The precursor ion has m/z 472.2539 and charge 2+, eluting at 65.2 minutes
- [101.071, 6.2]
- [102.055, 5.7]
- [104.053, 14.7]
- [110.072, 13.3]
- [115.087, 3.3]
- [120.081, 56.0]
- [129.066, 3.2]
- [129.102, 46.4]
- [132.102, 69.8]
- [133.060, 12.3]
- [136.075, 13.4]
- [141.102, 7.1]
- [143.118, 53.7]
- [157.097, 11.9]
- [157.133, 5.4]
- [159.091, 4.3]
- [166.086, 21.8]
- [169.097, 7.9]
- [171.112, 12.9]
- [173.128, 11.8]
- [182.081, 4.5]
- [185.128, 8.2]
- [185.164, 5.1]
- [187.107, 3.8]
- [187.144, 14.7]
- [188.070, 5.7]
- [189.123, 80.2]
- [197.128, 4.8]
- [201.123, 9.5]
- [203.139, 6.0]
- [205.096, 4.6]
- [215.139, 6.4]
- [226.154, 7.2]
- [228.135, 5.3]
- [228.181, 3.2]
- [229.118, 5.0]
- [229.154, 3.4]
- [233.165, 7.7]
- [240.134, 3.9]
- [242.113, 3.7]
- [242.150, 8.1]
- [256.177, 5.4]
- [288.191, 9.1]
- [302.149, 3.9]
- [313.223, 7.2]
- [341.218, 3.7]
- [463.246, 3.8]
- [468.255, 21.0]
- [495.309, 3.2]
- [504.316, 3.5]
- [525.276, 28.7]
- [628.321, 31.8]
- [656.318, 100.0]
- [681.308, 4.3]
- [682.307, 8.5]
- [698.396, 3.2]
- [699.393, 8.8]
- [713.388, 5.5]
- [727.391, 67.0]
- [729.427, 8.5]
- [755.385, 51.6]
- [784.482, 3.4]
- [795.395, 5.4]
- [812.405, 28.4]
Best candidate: RVPDGMVGL
Confidence: confident
Modifications: none
Formula: C40H70N12O12S
Theoretical neutral mass: 942.4957 Da
Explained intensity: 59%
Bonds covered: 6 of 8
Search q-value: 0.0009
Source protein: Far upstream element-binding protein 2 (KHSRP, Q92945)
Location: 150-158
Taxon: Homo sapiens
Measured neutral mass: 942.493 Da
Fragment assignments:
b6	656.318
y2	189.123
y1	132.102
a7	727.391
b7	755.385
int(VG-CO)	129.102
a6	628.321
b5	525.276
b8	812.405
b4	468.255
imm M	104.053
y2-H2O	171.112
int(VG)	157.097
y3	288.191
b2	256.177
int(VP)	197.128
p-H2O++	463.246
a2	228.181

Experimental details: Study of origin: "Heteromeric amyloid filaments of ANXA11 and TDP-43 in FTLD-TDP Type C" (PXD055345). Source species: Homo sapiens. The sample: material: prefrontal cortex, sarkosyl-insoluble filament extract; clinical group: FTLD-TDP type C; extract: sarkosyl-insoluble, chymotrypsin digest; fraction: 2. Proteins were subjected to digestion with chymotrypsin. Mass spectrometer: Q Exactive Plus. Fragmentation method: HCD.